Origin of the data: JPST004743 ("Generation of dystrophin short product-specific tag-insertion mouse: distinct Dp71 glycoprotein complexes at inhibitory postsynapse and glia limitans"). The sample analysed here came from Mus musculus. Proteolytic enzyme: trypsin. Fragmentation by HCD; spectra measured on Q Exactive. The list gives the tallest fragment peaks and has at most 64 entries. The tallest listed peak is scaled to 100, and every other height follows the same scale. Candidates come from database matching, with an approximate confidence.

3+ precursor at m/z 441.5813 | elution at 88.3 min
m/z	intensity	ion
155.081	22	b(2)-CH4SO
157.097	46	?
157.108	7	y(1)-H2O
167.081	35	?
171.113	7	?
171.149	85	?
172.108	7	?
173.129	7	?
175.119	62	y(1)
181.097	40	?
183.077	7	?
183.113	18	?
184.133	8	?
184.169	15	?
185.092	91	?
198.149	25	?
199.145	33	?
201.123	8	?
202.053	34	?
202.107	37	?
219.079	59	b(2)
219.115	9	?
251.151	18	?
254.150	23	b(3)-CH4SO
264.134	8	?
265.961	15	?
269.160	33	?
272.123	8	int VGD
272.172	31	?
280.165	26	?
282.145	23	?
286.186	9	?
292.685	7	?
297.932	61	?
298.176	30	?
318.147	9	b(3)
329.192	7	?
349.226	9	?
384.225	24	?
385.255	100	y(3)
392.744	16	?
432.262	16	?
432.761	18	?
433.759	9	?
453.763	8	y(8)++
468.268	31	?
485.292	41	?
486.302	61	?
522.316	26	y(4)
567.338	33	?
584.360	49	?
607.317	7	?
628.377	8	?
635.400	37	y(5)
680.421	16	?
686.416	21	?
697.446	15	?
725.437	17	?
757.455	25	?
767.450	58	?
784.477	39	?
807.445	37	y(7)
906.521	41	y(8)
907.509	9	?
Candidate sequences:
1. AM(+15.99)VVVGDLHPLR [99%]
Modifications: oxidation on M2
Formula: C58H99N17O16S
Explained intensity: 25%
Backbone bonds with an ion: 8 of 11
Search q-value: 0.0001
Protein match: Ribosome biogenesis protein SLX9 homolog (Slx9, P58468)
Protein positions: 125-136
Species: Mus musculus
Order taken from the database: A1-M2, G6-D7, P10-L11